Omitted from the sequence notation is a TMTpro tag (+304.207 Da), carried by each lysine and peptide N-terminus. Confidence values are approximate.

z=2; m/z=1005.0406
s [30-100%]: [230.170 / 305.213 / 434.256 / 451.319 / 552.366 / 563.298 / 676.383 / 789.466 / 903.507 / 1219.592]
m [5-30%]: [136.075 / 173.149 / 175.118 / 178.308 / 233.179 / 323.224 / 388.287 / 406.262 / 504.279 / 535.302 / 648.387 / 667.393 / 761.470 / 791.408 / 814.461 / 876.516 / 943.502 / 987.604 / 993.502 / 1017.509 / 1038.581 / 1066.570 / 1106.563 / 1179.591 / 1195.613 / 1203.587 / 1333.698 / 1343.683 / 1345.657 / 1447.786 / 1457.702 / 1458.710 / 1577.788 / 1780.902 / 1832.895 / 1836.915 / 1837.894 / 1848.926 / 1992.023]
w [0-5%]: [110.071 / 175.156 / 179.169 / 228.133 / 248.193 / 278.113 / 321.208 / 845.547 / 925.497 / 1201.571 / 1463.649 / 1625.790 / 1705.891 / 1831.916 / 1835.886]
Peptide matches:
1. EEIINYEFDTK (firm, 99%)
Modified residues: only the fixed ones | Calculated monoisotopic mass: 2008.0650 Da | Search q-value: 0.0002
Annotated peaks: 136.08 (immonium Y), 228.13 (int IN), 278.11 (int NY), 305.21 (intact tag), 406.26 (a1), 434.26 (b1), 451.32 (y1), 504.28 (int IINY), 535.30 (a2), 552.37 (y2), 563.30 (b2), 648.39 (a3), 667.39 (y3), 676.38 (b3), 761.47 (a4), 789.47 (b4), 814.46 (y4), 903.51 (b5), 925.50 (y5-H2O), 943.50 (y5), 1038.58 (a6), 1066.57 (b6), 1106.56 (y6), 1195.61 (b7), 1203.59 (y7-NH3), 1333.70 (y8), 1457.70 (b9)

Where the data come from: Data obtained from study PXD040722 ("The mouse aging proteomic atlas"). The sample under study is from Mus musculus. Digestion of the proteins employed trypsin. Analysis was carried out on Orbitrap Fusion Lumos.